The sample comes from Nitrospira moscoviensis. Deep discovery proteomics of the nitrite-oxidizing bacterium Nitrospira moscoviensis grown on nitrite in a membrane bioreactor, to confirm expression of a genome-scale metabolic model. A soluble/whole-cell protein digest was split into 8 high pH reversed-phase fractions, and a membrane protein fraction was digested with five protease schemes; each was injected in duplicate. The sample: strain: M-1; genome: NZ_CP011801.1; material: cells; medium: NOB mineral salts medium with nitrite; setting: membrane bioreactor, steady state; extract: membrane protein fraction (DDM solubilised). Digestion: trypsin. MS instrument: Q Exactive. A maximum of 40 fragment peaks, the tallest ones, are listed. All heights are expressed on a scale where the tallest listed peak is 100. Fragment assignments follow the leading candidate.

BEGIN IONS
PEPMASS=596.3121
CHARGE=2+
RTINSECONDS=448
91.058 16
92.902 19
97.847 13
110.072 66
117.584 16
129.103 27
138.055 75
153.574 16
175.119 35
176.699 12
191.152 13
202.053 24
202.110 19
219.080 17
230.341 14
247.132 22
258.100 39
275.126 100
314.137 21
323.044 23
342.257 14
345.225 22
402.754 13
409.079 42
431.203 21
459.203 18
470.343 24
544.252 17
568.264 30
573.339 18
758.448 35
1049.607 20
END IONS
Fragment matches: y(1) (175.119); y(3) (345.225); y(5) (573.339); y(7) (758.448); b(2) (219.080)
Rank 1: AM[+15.9949]TNGKEVGLR (confidence 90%)
Formula: C48H86N16O17S | Calculated monoisotopic mass: 1190.6078 Da | Precursor error: +1.6 ppm | Matched intensity: 15% | Bond coverage: 5 of 10 | Precursor neutral mass: 1190.610 Da